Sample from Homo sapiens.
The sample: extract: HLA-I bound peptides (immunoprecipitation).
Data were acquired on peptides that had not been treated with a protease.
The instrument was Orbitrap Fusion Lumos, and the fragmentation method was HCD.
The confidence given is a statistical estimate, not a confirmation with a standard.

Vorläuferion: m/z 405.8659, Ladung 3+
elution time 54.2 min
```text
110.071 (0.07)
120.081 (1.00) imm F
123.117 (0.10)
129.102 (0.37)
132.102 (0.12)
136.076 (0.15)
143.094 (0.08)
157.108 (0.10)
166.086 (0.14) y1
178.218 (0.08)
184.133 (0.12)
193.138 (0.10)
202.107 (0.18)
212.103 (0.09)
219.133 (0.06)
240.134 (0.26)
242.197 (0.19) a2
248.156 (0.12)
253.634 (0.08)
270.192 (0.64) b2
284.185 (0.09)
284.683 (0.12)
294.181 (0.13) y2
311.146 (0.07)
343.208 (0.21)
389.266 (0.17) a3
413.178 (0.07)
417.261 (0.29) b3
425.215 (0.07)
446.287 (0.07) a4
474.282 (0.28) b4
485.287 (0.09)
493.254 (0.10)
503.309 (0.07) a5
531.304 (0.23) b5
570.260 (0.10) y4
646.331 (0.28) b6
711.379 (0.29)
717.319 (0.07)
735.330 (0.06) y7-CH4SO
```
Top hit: RLFGGDM[Oxidation]EKF, 0.99
Mods: oxidation on M7
Molecular formula: C54H82N14O16S
Calculated mass: 1214.5754 Da
Error: +0.4 ppm
Intensity explained: 53%
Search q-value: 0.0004
From protein: Rho GTPase-activating protein 4 (ARHGAP4, P98171)
Protein positions: 503-512
Measured neutral mass: 1214.576 Da
Order taken from the database: R1-L2, M7-E8